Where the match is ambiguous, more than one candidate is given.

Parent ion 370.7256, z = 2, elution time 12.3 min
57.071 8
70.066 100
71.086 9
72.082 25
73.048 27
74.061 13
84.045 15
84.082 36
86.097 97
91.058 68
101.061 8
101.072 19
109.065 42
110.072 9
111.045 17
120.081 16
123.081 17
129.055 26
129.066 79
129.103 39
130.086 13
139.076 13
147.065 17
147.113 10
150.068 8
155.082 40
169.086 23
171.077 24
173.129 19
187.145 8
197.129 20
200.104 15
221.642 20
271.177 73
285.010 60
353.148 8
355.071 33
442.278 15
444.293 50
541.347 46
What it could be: no reliable match

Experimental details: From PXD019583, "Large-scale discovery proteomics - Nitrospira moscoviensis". The biological material was derived from Nitrospira moscoviensis. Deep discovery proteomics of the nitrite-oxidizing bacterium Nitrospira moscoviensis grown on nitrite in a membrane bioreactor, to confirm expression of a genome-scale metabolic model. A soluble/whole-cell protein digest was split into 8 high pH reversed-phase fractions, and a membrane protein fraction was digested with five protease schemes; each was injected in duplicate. Experimental condition: strain: M-1; genome: NZ_CP011801.1; material: cells; medium: NOB mineral salts medium with nitrite; setting: membrane bioreactor, steady state; extract: membrane protein fraction (DDM solubilised). Protease used: trypsin. Spectrometer: Q Exactive.